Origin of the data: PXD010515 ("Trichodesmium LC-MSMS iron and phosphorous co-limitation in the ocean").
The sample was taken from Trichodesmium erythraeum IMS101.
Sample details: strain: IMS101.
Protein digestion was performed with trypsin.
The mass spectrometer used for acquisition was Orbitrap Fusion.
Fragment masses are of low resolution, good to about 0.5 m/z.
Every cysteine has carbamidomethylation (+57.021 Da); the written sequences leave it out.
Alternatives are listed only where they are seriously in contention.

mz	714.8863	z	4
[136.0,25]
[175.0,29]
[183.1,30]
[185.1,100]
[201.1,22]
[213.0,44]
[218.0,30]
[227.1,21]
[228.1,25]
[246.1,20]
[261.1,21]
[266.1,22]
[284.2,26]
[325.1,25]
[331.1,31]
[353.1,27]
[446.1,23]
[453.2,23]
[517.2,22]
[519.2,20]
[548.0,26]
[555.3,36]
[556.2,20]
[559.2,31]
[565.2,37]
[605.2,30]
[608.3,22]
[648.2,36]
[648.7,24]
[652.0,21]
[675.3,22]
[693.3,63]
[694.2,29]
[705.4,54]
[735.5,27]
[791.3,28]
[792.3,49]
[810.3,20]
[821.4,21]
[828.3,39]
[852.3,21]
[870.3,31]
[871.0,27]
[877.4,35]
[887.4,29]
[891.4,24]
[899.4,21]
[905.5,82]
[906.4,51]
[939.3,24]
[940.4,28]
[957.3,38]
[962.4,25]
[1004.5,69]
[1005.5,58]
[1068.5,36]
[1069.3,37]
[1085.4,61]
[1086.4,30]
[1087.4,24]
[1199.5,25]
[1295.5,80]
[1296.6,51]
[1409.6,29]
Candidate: LVALAHVSNVLGCINPIQEICSIAHK, probability 99%
Modifications: only the fixed ones
Elemental formula: C125H210N36O36S2
Bonds covered: 13 of 25
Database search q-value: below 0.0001
From protein: cysteine desulfurase (Tery_4358, Q10WM4)
Position in protein: 172-197
Species: Trichodesmium erythraeum
Observed mass: 2855.516 Da
Order not shown by the fragments: L1-V2, A3-H6, G12-I14, P16-I17, I20-C21, S22-K26
Ions assigned: y5 (555.3) | y7 (828.3) | y8 (957.3) | y9 (1085.4) | y11 (1295.5) | y11(2+) (648.2) | y12 (1409.6) | y12(2+) (705.4) | y15(2+) (870.3) | b2 (213.0) | b6 (605.2) | b7(2+) (353.1) | b8 (791.3) | b9 (905.5) | b9(2+) (453.2) | b10 (1004.5) | b11(2+) (559.2) | y7-H2O (810.3) | y8-H2O (939.3) | b9-H2O (887.4) | a2 (185.1) | b3-H2O or y2-H2O (266.1) | b3 or y2 (284.2) | b17-H2O(2+) or a9 (877.4) | b9 iso1 (906.4) | y9 iso1 (1086.4) | y11 iso1 (1296.6)